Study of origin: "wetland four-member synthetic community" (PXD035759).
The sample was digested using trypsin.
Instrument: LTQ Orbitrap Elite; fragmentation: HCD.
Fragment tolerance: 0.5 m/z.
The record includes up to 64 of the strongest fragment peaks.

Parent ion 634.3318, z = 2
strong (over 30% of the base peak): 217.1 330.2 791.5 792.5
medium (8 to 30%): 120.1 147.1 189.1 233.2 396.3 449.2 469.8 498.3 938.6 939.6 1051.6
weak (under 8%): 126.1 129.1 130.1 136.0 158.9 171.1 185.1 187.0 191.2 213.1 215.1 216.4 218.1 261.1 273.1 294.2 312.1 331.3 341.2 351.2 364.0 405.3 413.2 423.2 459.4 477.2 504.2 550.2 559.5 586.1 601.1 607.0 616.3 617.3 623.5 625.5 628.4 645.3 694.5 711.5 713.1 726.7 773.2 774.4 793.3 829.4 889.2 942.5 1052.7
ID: SELFPASIEFK
Probability: 99%
Mods: none
Molecular formula: C60H90N12O18
Monoisotopic mass: 1266.6496 Da
Precursor error: -0.4 ppm
Share of listed intensity explained: 68%
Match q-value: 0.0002
From protein: Diacylglycerol kinase catalytic region (Ccel_3476, B8I2A1)
Position in protein: 273-283
Protein's organism: Ruminiclostridium cellulolyticum
Measured neutral mass: 1266.649 Da
Residues the ladder does not order: S1-E2, S7-I8
Fragment ions: {"147.1": "y1", "294.2": "y2", "423.2": "y3", "623.5": "y5", "694.5": "y6", "791.5": "y7", "396.3": "y7++", "938.6": "y8", "469.8": "y8++", "1051.6": "y9", "217.1": "b2", "330.2": "b3", "477.2": "b4", "645.3": "b6", "129.1": "y1-H2O", "405.3": "y3-H2O", "459.4": "b4-H2O", "189.1": "a2", "449.2": "a4", "120.1": "imm(F)", "792.5": "y7 M+1", "939.6": "y8 M+1", "1052.7": "y9 M+1"}